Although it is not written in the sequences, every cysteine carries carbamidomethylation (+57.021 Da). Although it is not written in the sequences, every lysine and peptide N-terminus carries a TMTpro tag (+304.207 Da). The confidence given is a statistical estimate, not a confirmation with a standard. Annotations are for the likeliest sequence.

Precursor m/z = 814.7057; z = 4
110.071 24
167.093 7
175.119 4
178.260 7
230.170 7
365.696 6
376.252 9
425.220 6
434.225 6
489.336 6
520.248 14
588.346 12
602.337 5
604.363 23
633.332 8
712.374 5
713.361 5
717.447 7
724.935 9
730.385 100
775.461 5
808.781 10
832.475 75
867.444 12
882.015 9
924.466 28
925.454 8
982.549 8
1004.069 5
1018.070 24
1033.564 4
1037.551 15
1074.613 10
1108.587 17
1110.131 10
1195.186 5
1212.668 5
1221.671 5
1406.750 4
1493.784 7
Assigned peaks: y1 +R at 175.119, y6 at 520.248, y7 +L at 633.332, y8 +P at 730.385, y8^2 at 365.696, y9 +H at 867.444, y9^2 at 434.225, y10 +G at 924.466, y11 +L at 1037.551, y12 +A at 1108.587, y13 +I at 1221.671, y16 +GGA at 1406.750, y17 +S at 1493.784, y23^2 at 1212.668, y23^3 at 808.781, b1 +A at 376.252, b2 +L at 489.336, b3 +D at 604.363, b4 +L at 717.447, b5 +D at 832.475, b8^2 +PSK at 724.935, b9^2 +T at 775.461, b11^2 +NV at 882.015, b14^2 +SGG at 982.549, b15^2 +A at 1018.070, b16^2 +I at 1074.613, b17^2 +A at 1110.131, b19^2 +LG at 1195.186, y8-H2O at 712.374, y8-NH3 at 713.361, y9-H2O^2 at 425.220, y13-H2O^2 at 602.337, immonium H at 110.071
Sequence: ALDLDPSKTNVSGGAIALGHPLGGSGSR (firm, 99%)
Elemental formula: C128[13C]14H237N37[15N]4O45; Calculated monoisotopic mass: 3254.7868 Da; Precursor error: +2.1 ppm; Taxon: Mus musculus; Observed mass: 3254.794 Da

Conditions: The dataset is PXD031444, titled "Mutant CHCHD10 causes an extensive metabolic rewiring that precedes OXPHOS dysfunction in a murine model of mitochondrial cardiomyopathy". The sample is from Mus musculus. Sample details: material: heart. Protease used: trypsin. Precursors were fragmented using HCD; instrument: Orbitrap Fusion Lumos.